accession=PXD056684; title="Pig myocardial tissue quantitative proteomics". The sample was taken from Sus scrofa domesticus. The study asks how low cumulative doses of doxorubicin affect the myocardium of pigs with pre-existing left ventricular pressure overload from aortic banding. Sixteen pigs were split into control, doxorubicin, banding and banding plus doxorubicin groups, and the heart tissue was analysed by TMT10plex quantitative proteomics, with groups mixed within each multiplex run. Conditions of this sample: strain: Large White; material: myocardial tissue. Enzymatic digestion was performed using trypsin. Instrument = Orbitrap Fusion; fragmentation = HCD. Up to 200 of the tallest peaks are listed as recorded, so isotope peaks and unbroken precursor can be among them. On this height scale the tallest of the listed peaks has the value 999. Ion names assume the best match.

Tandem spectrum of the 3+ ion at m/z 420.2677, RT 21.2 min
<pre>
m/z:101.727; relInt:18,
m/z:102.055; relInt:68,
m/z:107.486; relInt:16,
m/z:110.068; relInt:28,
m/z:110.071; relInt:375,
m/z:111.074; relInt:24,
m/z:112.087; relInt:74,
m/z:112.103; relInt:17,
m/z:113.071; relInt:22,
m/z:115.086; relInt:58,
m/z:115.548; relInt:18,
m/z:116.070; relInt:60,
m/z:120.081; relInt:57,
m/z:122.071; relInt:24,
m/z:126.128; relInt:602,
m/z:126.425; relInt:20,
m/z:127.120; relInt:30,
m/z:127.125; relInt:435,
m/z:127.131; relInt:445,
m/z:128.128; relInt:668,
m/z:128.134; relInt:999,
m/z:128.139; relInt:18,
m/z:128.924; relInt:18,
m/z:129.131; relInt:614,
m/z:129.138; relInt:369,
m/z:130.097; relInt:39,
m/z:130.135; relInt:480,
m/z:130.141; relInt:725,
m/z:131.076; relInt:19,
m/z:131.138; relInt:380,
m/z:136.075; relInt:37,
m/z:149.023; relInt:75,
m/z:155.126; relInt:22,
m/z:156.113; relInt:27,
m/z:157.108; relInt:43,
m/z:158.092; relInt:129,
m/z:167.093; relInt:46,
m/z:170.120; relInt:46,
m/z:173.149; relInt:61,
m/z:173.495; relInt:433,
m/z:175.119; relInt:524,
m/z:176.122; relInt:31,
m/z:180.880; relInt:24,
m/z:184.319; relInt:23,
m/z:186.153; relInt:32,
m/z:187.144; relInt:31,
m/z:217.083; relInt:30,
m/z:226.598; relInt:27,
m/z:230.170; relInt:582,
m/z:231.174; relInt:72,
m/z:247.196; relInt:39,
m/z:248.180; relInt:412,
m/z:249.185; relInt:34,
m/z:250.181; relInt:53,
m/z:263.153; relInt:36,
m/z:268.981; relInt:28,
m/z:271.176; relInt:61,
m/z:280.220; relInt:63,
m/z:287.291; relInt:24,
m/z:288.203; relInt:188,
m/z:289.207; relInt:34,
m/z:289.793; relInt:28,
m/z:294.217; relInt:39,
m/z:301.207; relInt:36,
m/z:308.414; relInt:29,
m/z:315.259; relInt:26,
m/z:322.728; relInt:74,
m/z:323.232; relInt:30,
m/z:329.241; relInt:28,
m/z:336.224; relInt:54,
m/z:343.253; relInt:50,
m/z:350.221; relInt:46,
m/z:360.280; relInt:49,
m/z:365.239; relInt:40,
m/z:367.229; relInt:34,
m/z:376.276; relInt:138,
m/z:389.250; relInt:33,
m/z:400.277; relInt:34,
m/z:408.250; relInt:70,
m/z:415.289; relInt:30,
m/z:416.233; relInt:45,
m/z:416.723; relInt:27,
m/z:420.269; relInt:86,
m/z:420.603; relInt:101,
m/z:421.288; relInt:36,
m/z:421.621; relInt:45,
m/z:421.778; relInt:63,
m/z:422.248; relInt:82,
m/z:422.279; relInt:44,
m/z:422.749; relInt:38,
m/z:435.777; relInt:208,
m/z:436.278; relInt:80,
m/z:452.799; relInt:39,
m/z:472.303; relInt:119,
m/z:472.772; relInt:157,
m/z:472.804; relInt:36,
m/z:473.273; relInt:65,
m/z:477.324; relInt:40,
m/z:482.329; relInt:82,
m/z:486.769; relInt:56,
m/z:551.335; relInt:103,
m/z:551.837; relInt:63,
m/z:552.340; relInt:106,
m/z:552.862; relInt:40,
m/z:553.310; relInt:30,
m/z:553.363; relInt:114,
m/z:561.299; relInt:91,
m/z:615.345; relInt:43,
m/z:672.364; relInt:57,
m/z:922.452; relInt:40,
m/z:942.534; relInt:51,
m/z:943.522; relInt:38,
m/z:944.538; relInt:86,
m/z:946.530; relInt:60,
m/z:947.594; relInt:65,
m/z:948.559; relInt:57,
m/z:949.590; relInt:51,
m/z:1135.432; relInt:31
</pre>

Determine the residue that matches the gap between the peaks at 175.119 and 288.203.
They sit 113.084 apart, and that matches leucine or isoleucine (L/I) (residue mass 113.084).

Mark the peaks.
175.119 = y1 | 288.203 = y2 | 389.250 = y3 | 615.345 = y5 | 672.364 = y6 | 294.217 = b1^2 | 322.728 = b2^2 | 435.777 = b4^2 | 157.108 = y1-H2O | 158.092 = y1-NH3 | 271.176 = y2-NH3 | 420.269 = parent^3 | 102.055 = imm(E) | 112.087 = imm(R-NH3) | 230.170 = cleaved tag | 126.128 = reporter | 127.120 = reporter | 127.125 = reporter | 127.131 = reporter | 128.128 = reporter | 128.134 = reporter | 128.139 = reporter | 129.131 = reporter | 129.138 = reporter | 130.135 = reporter | 130.141 = reporter | 131.138 = reporter | 176.122 = y1 isotope | 231.174 = cleaved tag isotope | 289.207 = y2 isotope | 323.232 = b2^2 isotope | 420.603 = parent^3 isotope | 436.278 = b4^2 isotope

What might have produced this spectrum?
(+229.16)-K(+229.16)GPETLR - fairly high

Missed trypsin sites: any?
1, on the C-terminal side of K1.

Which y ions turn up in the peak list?
y1, y2, y3, y5 and y6.

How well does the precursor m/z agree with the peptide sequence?
The expected m/z is 420.2676, making the error +0.2 ppm.